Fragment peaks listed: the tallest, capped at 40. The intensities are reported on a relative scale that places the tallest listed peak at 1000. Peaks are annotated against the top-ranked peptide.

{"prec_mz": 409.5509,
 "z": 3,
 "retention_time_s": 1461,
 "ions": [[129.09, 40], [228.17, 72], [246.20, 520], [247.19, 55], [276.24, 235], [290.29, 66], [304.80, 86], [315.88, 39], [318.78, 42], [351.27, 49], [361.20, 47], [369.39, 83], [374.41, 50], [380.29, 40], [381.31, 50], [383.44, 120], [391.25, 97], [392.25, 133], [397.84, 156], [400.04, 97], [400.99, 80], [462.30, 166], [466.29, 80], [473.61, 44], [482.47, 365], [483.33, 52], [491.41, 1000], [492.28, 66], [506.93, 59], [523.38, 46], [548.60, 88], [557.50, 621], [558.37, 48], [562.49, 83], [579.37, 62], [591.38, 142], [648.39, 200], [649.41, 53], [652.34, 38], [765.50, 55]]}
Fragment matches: 246.20 y2 +VK, 361.20 y3 +D, 462.30 y4 +T, 591.38 y5 +E, 648.39 y6 +G, 381.31 y7 2+ +L, 506.93 y9 2+ +HN, 557.50 y10 2+ +T, 466.29 b4, 579.37 b5 +L, 290.29 b5 2+, 318.78 b6 2+ +G, 765.50 b7 +E, 383.44 b7 2+, 491.41 b9 2+ +TD, 129.09 y1-H2O, 228.17 y2-H2O, 482.47 b9-H2O 2+, 649.41 y6 M+1
Best hit: ITHNLGETDVK
Estimated confidence: firm, 99%
Modifications: none
Formula: C52H87N15O19
Calculated mass: 1225.6303 Da
Mass error: +0.5 ppm
Measured neutral mass: 1225.631 Da
Order not fixed by the main ion series: H3-N4, V10-K11

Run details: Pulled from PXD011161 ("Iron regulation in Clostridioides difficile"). Sample: Clostridioides difficile 050-P50-2011. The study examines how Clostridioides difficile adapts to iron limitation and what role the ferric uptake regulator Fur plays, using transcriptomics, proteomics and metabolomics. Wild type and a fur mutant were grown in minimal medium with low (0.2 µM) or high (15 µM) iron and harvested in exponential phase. Sample details: material: cells (cytoplasmic proteome); genotype: wild type; treatment: low iron; dose: 0.2 µM iron; time: exponential growth phase; medium: Clostridium difficile minimal medium (CDMM). Digestion enzyme: trypsin. How were the spectra acquired? On LTQ Orbitrap Elite, using CID. Low-resolution MS/MS; allow 0.5 m/z on fragment masses.